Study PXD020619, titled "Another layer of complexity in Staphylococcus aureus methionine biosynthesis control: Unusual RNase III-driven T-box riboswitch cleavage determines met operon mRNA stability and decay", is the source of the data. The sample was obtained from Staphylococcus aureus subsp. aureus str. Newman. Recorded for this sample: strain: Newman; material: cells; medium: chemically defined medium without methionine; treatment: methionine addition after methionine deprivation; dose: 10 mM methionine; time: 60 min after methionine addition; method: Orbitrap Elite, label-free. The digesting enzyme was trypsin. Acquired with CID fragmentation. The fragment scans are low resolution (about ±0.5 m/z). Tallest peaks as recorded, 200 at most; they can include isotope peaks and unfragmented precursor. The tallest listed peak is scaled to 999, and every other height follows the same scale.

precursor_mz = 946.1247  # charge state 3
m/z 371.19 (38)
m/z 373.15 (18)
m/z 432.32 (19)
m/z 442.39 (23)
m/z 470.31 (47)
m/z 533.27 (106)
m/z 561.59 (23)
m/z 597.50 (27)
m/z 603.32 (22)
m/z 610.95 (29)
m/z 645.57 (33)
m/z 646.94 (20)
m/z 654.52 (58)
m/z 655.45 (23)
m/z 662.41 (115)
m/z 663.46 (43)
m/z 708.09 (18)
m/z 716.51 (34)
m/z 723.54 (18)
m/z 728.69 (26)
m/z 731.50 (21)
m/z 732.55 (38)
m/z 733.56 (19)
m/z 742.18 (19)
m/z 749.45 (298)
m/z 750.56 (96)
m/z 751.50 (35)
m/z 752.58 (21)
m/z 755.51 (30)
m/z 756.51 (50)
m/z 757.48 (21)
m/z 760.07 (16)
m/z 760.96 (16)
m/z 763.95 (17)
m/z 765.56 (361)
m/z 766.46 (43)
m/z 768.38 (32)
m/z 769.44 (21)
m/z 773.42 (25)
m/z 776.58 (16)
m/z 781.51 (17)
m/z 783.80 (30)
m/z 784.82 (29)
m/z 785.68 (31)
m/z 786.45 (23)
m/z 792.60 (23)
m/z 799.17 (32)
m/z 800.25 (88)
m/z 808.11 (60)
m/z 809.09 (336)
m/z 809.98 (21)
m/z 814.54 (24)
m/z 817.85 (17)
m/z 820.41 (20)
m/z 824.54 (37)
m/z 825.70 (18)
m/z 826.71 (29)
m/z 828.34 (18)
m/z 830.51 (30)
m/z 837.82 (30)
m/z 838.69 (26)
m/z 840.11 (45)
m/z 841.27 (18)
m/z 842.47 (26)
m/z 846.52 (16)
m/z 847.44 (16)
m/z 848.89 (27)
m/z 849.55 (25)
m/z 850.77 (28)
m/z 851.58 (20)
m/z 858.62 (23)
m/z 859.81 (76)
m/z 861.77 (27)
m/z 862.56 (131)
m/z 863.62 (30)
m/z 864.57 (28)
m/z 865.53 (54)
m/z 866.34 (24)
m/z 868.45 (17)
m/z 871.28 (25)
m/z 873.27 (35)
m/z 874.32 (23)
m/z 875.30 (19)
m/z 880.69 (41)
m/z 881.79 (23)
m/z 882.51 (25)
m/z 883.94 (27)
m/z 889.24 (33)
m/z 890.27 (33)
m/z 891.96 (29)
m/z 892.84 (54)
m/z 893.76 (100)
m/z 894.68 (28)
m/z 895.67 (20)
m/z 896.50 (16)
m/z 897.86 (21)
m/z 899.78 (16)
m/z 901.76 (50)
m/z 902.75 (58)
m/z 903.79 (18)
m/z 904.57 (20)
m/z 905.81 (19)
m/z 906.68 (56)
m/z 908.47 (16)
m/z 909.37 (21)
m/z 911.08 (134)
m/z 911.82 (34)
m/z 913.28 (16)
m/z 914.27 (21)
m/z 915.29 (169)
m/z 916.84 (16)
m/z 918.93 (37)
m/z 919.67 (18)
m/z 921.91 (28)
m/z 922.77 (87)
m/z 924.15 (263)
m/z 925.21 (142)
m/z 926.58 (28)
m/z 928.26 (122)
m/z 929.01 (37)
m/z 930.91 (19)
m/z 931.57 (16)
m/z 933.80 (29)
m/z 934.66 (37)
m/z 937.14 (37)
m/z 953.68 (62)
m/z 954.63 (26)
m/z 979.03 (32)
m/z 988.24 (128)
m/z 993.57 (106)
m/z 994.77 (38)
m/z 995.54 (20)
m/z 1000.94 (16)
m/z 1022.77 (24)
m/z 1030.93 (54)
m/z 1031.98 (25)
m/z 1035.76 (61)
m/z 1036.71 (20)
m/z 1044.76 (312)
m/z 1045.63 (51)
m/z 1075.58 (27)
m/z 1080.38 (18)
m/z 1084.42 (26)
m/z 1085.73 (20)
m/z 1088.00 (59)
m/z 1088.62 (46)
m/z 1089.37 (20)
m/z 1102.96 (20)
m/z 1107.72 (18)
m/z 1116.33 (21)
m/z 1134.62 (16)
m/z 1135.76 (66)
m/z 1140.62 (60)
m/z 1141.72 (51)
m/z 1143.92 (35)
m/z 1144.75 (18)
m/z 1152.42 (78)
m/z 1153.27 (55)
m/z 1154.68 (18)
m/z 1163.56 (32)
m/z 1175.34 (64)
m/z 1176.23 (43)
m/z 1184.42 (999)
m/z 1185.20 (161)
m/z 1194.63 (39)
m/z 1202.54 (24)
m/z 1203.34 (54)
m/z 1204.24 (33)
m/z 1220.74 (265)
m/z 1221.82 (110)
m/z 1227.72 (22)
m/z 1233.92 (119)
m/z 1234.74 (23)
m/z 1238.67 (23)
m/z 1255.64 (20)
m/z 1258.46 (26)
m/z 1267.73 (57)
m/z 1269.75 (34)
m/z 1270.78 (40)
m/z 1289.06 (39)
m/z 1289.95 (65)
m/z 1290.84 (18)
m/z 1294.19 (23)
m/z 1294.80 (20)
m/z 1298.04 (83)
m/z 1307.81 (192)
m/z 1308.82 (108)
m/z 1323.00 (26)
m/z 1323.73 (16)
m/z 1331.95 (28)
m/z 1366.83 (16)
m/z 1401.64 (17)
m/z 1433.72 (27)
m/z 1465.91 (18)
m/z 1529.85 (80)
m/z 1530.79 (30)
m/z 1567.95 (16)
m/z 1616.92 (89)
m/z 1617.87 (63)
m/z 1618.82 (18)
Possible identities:
* LEQVPTREPGISPYEM(+15.99)MLSETQER: 95%
Modified residues: oxidation on M16
Calculated mass: 2835.3419 Da
Matched intensity: 45%
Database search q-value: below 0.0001
Taxon: Staphylococcus aureus
Stretches of unproven order: L1-E2, P5-R7, G10-I11, P13-E15, T21-R24
Peak annotations: 1184.42 (y20^2), 765.56 (y12^2), 809.09 (y13^2), 1044.76 (b18^2), 749.45 (y6), 1220.74 (b11), 1307.81 (b12), 862.56 (y7), 988.24 (b17^2), 1233.92 (y21^2), 662.41 (y5), 1221.82 (b11 M+1), 1308.82 (b12 M+1), 533.27 (y4), 993.57 (y8), 893.76 (y15^2), 750.56 (y6 M+1), 1616.92 (y13), 922.77 (b16^2), 1298.04 (y22^2), 1529.85 (y12), 1617.87 (y13 M+1), 953.68 (b8), 1140.62 (y9), 1141.72 (y9 M+1), 470.31 (b4), 663.46 (y5 M+1), 371.19 (b3), 824.54 (b7), 863.62 (y7 M+1), 1530.79 (y12 M+1), 954.63 (b8 M+1), 825.70 (b7 M+1)